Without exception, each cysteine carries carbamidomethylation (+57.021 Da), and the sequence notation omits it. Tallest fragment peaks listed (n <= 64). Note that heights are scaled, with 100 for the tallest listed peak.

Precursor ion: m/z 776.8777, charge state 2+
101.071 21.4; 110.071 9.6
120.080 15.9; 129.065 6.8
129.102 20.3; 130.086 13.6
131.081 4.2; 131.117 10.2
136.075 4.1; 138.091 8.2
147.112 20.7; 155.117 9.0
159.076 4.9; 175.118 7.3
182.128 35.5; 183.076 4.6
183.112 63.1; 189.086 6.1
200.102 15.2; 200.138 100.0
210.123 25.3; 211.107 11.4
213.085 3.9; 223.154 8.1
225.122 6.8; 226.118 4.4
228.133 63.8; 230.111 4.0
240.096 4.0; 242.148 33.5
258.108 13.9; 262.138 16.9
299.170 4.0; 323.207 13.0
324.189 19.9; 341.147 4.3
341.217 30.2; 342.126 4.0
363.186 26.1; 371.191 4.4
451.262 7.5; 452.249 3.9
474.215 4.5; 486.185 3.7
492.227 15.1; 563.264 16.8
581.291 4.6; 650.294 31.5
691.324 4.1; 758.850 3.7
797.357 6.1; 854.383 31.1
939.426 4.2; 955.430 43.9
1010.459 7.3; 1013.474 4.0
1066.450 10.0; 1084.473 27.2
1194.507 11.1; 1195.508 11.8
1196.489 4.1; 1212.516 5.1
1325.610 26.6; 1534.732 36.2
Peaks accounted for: 147.112 y1 +K, 262.138 y2 +D, 363.186 y3 +T, 492.227 y4 +E, 563.264 y5 +A, 650.294 y6 +S, 797.357 y7 +F, 854.383 y8 +G, 955.430 y9 +T, 1084.473 y10 +E, 1325.610 y12 +LQ, 228.133 b2 +QV, 341.217 b3 +L, 129.102 y1-H2O, 130.086 y1-NH3, 474.215 y4-H2O, 1195.508 y11-NH3, 210.123 b2-H2O, 211.107 b2-NH3, 323.207 b3-H2O, 324.189 b3-NH3, 451.262 b4-H2O, 452.249 b4-NH3, 581.291 b5-NH3, 101.071 a1, 200.138 a2, 131.081 TG-CO internal, 159.076 TG internal, 230.111 QE-CO internal, 240.096 QE-H2O internal, 242.148 LQ internal, 258.108 QE internal, 371.191 LQE internal, 120.080 imm. F
Best match: QVLQETGFSAETDK, probability 99%
Modifications: none | Calculated monoisotopic mass: 1551.7417 Da | Precursor mass error: -0.5 ppm | Cleavages seen: 12 of 13 | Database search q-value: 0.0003 | Precursor neutral mass: 1551.741 Da

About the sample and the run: The protease used was trypsin. For these measurements the instrument was Q Exactive. Multiply charged fragments may be listed at their singly charged m/z, since the data were charge-deconvoluted.